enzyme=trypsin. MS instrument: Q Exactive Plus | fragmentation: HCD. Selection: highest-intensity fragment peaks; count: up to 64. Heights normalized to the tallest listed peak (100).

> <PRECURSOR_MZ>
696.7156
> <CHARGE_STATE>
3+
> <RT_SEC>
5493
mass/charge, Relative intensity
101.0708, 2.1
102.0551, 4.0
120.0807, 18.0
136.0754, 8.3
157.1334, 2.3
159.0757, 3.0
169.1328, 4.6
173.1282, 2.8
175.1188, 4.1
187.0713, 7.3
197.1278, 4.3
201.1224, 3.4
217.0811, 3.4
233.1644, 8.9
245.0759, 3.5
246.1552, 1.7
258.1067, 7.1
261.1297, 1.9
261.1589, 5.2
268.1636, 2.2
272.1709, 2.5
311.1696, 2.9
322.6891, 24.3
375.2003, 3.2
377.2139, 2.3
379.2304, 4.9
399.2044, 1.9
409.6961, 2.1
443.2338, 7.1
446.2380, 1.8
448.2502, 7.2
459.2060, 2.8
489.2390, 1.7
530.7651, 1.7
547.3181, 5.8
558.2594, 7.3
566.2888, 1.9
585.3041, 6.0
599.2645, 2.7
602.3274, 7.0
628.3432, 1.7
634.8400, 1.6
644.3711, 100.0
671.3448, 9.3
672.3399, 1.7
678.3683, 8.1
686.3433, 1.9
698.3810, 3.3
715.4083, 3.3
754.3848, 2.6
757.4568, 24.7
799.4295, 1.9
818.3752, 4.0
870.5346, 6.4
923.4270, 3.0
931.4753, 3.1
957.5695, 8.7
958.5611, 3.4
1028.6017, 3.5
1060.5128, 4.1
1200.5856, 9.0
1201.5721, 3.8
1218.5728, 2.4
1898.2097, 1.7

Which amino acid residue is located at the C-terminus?
R = arginine.

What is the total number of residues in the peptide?
20 residues.

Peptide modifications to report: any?
No reportable modification.

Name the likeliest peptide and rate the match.
FLNAGVLTDEASILPVATTR
Match probability: 0.99

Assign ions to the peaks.
y1 175.1188, y3 377.2139, y4 448.2502, y5 547.3181, y6 644.3711, y6++ 322.6891, y7 757.4568, y7++ 379.2304, y8 870.5346, y9 957.5695, y10 1028.6017, b2 261.1589, b3 375.2003, b4 446.2380, b6 602.3274, b7 715.4083, b9 931.4753, y13-H2O++ 678.3683, b6-NH3 585.3041, b7-NH3 698.3810, b8-NH3 799.4295, b12-H2O 1200.5856, b12-NH3 1201.5721, a2 233.1644, AS internal 159.0757, PV-CO internal 169.1328, SI-CO internal 173.1282, PV internal 197.1278, SI internal 201.1224, TD internal 217.0811, DE internal 245.0759, PVA internal 268.1636, LTDE internal 459.2060, E immonium 102.0551, F immonium 120.0807

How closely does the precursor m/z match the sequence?
-0.6 ppm, based on a calculated m/z of 696.7160.

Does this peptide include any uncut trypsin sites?
Missed sites: 0.